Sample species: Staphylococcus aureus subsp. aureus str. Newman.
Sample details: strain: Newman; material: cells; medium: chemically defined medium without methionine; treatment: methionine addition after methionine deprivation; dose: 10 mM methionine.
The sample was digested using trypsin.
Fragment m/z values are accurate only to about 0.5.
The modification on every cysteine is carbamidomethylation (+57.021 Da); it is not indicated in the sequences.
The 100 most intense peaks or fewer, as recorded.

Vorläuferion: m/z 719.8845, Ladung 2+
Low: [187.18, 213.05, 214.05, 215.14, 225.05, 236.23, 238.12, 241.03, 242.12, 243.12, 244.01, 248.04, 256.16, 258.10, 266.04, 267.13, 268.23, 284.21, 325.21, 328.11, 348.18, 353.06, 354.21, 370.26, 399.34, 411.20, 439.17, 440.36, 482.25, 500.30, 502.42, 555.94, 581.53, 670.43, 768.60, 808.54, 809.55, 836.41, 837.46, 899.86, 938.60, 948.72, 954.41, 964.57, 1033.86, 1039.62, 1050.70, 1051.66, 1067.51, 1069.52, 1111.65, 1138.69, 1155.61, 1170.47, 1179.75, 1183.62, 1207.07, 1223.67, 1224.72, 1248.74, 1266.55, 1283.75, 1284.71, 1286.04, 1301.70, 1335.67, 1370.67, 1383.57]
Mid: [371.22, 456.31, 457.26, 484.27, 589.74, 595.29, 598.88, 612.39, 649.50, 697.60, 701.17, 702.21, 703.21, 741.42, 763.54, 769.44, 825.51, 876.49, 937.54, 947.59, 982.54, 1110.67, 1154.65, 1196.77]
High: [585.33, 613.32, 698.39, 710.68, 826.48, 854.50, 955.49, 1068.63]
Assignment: LEQIEGAIQSNTK[Label:13C(6)15N(2)]
Conf.: near certain, 99%
PTMs: a heavy SILAC label on K13; Chemical formula: C54[13C]6H103N15[15N]2O23; Theoretical neutral mass: 1437.7555 Da; Bonds covered: 11 of 12; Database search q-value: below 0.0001; Organism: Staphylococcus aureus; Measured neutral mass: 1437.754 Da
Fragment ions: y2 = 256.16, y3 = 370.26, y4 = 457.26, y5 = 585.33, y6 = 698.39, y7 = 769.44, y8 = 826.48, y9 = 955.49, y10 = 1068.63, y11 = 1196.77, y11 2+ = 598.88, b2 = 243.12, b3 = 371.22, b4 = 484.27, b5 = 613.32, b6 = 670.43, b7 = 741.42, b8 = 854.50, b9 = 982.54, b11 = 1183.62, b12 = 1284.71, y4-H2O = 439.17, y8-H2O = 808.54, y9-H2O = 937.54, y10-H2O = 1050.70, b5-H2O = 595.29, b8-H2O = 836.41, b9-H2O = 964.57, a2 = 215.14, a4 = 456.31, parent-H2O 2+ = 710.68, y9-H2O 13C = 938.60